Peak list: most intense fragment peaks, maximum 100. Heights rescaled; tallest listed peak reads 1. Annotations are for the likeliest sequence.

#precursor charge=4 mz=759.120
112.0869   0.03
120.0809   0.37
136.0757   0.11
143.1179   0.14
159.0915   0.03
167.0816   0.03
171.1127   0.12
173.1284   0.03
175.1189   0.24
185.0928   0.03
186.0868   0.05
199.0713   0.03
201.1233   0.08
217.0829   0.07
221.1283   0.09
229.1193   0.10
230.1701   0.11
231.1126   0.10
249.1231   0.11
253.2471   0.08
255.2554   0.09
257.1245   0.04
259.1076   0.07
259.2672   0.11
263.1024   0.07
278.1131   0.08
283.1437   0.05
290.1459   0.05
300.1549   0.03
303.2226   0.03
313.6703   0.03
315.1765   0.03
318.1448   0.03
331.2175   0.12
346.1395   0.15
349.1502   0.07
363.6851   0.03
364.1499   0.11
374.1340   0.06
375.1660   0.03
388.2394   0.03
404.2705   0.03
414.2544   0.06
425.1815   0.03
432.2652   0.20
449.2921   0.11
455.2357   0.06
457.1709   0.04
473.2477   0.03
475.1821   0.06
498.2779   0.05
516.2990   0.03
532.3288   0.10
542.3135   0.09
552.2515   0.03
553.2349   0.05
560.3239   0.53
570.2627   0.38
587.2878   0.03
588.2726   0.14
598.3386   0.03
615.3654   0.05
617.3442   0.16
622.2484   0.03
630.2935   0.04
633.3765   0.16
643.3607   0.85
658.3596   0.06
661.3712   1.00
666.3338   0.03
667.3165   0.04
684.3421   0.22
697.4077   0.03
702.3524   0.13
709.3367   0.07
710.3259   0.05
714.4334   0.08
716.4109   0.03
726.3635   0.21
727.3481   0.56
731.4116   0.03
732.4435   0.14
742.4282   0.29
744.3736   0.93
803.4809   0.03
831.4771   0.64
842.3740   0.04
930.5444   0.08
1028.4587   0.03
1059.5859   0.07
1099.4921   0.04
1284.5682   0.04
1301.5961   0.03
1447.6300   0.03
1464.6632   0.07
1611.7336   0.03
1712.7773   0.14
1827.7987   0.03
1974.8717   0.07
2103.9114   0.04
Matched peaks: 175.1189 -> y(1) +R | 290.1459 -> y(2) +D | 744.3736 -> y(6) | 1301.5961 -> y(11) | 1464.6632 -> y(12) +Y | 1611.7336 -> y(13) +F | 1712.7773 -> y(14) +T | 1827.7987 -> y(15) +D | 1974.8717 -> y(16) +F | 2103.9114 -> y(17) +E | 331.2175 -> b(1) +[+229.1629]-T | 432.2652 -> b(2) +T | 560.3239 -> b(3) +Q | 661.3712 -> b(4) +T | 831.4771 -> b(6) +VA | 930.5444 -> b(7) +V | 1059.5859 -> b(8) +E | 630.2935 -> y(5)-NH3 | 726.3635 -> y(6)-H2O | 727.3481 -> y(6)-NH3 | 363.6851 -> y(6)-H2O^2 | 842.3740 -> y(7)-NH3 | 1028.4587 -> y(8)-NH3 | 1099.4921 -> y(9)-NH3 | 1284.5682 -> y(11)-NH3 | 1447.6300 -> y(12)-NH3 | 414.2544 -> b(2)-H2O | 542.3135 -> b(3)-H2O | 643.3607 -> b(4)-H2O | 742.4282 -> b(5)-H2O | 303.2226 -> a(1) | 404.2705 -> a(2) | 532.3288 -> a(3) | 633.3765 -> a(4) | 803.4809 -> a(6) | 143.1179 -> internal VA-CO | 167.0816 -> internal PS-H2O | 171.1127 -> internal VA | 173.1284 -> internal TV-CO | 185.0928 -> internal PS | 186.0868 -> internal NA | 199.0713 -> internal DT-H2O | 201.1233 -> internal TV | 217.0829 -> internal DT | 221.1283 -> internal TF-CO | 229.1193 -> internal VE | 231.1126 -> internal TF-H2O | 249.1231 -> internal TF | 257.1245 -> internal NAA | 263.1024 -> internal FD | 278.1131 -> internal YN | 300.1549 -> internal AVE | 346.1395 -> internal FDT-H2O | 349.1502 -> internal YNA | 364.1499 -> internal FDT | 425.1815 -> internal FYN | 455.2357 -> internal PSNR | 570.2627 -> internal PSNRD | 112.0869 -> R-NH3 immonium | 120.0809 -> F immonium | 136.0757 -> Y immonium | 159.0915 -> W immonium | 230.1701 -> whole tag
Ranking: {"[+229.1629]-TTQTVAVEFDTFYNAAWDPSNRDR": "99%"}
Mods: a TMT 6/10/11-plex tag on the N-terminus
Chemical formula: C131[13C]4H198N35[15N]O44
Explained intensity: 80%
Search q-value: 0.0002
Measured neutral mass: 3032.451 Da

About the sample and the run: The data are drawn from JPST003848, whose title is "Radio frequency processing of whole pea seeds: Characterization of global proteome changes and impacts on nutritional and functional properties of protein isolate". Origin (species): Lathyrus oleraceus subsp. oleraceus. Yellow pea seeds were treated with radio frequency processing and the protein isolate was analysed by TMT-labelled global proteomics. Runs are fractions of two TMT plexes; the mixed conditions are labelled within each run. Sample conditions: material: seed protein isolate. Protease used: trypsin. Source instrument: Q Exactive.